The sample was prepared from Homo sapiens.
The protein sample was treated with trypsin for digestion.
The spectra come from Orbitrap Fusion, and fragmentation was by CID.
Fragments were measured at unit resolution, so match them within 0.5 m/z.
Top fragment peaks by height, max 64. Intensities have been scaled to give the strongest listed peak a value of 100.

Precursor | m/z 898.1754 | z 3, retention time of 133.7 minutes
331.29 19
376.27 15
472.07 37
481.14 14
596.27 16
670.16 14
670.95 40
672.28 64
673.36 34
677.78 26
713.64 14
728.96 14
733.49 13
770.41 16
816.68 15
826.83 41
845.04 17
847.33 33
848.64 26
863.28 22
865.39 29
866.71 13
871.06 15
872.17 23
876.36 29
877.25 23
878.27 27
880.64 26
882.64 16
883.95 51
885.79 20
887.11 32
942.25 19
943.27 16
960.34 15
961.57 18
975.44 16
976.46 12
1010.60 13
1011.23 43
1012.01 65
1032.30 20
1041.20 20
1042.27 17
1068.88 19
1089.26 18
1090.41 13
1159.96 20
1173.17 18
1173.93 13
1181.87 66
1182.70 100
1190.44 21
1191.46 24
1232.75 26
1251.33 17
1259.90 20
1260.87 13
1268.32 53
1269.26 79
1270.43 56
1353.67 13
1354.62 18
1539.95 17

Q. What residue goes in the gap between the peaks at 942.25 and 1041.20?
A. The two peaks differ by 98.95; this matches valine (V), residue mass 99.07.

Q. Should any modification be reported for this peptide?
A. Yes, this peptide carries a TMT 6/10/11-plex tag on the N-terminus, a TMT 6/10/11-plex tag on K17 and a TMT 6/10/11-plex tag on K18.

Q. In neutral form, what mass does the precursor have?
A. With 1.00728 as the proton mass, (m/z − 1.00728) × 3 = 2691.504 Da.

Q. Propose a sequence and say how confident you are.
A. [TMT6plex]-TPEDAQAVINAYTEINK[TMT6plex]K[TMT6plex] (99%)

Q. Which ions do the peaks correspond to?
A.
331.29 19 none
376.27 15 y1
472.07 37 none
481.14 14 none
596.27 16 none
670.16 14 b11++
670.95 40 none
672.28 64 b4
673.36 34 b4 isotope
677.78 26 none
713.64 14 none
728.96 14 none
733.49 13 y2
770.41 16 y9++
816.68 15 none
826.83 41 y10++
845.04 17 none
847.33 33 y3
848.64 26 none
863.28 22 none
865.39 29 none
866.71 13 b14++
871.06 15 b6
872.17 23 none
876.36 29 y11++
877.25 23 none
878.27 27 none
880.64 26 none
882.64 16 none
883.95 51 none
885.79 20 none
887.11 32 none
942.25 19 b7
943.27 16 none
960.34 15 y4
961.57 18 none
975.44 16 y13++
976.46 12 none
1010.60 13 none
1011.23 43 y14++
1012.01 65 none
1032.30 20 none
1041.20 20 b8
1042.27 17 b8 isotope
1068.88 19 y15++
1089.26 18 none
1090.41 13 none
1159.96 20 none
1173.17 18 none
1173.93 13 none
1181.87 66 y17++
1182.70 100 none
1190.44 21 y6
1191.46 24 none
1232.75 26 none
1251.33 17 none
1259.90 20 none
1260.87 13 none
1268.32 53 b10
1269.26 79 none
1270.43 56 none
1353.67 13 y7
1354.62 18 none
1539.95 17 none

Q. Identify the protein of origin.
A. La-related protein 7 (LARP7, Q4G0J3), residues 499 to 516.

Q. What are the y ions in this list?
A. y1, y2, y3, y4, y6, y7, y9, y10, y11, y13, y14, y15 and y17.

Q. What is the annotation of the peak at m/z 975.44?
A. Identity of m/z 975.44: y13++ - the last 13 residues (QAVINAYTEINKK), charge 2+.